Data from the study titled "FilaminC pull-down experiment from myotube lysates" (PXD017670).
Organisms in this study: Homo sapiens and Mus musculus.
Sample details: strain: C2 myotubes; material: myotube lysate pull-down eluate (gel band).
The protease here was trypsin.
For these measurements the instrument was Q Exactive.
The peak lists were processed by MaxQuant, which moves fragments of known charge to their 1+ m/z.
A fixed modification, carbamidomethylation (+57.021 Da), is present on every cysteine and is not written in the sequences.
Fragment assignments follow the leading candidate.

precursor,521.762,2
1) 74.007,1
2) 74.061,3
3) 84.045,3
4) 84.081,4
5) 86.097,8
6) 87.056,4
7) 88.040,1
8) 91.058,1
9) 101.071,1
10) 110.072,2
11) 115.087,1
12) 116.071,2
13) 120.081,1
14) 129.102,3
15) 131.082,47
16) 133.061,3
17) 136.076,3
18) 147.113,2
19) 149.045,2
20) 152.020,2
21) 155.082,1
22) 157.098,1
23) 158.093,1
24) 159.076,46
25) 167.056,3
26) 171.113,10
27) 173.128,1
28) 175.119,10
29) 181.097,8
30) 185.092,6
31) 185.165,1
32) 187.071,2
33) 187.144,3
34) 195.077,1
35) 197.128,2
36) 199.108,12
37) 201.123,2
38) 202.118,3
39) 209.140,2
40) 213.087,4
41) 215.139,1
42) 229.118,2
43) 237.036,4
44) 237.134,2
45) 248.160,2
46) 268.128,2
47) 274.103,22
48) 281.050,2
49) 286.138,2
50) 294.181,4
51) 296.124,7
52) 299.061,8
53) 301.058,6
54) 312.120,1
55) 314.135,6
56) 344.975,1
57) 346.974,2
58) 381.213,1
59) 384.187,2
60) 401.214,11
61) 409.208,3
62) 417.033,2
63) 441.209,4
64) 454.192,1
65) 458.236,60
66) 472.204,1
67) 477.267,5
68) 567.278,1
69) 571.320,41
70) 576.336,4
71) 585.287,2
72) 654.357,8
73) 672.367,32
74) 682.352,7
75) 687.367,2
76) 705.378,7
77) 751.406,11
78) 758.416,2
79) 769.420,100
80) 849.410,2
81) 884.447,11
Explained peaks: 175.119 = y1, 401.214 = y3, 458.236 = y4, 571.320 = y5, 672.367 = y6, 769.420 = y7, 884.447 = y8, 159.076 = b2, 274.103 = b3, 472.204 = b5, 585.287 = b6, 158.093 = y1-NH3, 384.187 = y3-NH3, 441.209 = y4-NH3, 654.357 = y6-H2O, 751.406 = y7-H2O, 454.192 = b5-H2O, 567.278 = b6-H2O, 131.082 = a2, 155.082 = internal GP, 171.113 = internal LG, 181.097 = internal PT-H2O, 185.092 = internal DP-CO, 187.071 = internal AD, 187.144 = internal TL-CO, 197.128 = internal TL-H2O, 199.108 = internal PT, 213.087 = internal DP, 215.139 = internal TL, 296.124 = internal DPT-H2O, 314.135 = internal DPT, 74.061 = immonium T, 84.045 = immonium E-H2O, 86.097 = immonium L/I, 88.040 = immonium D
Putative peptide: SADPTLGPER
Confidence: 99%
Alternatives: -
PTMs: none; Monoisotopic mass: 1041.5091 Da; Intensity explained: 80%; Bond coverage: 7 of 9; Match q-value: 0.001; Source protein: Filamin-A-interacting protein 1 (Filip1, Q9CS72); Position in protein: 967-976; Organism: Mus musculus; Stretches of unproven order: S1-A2, P8-E9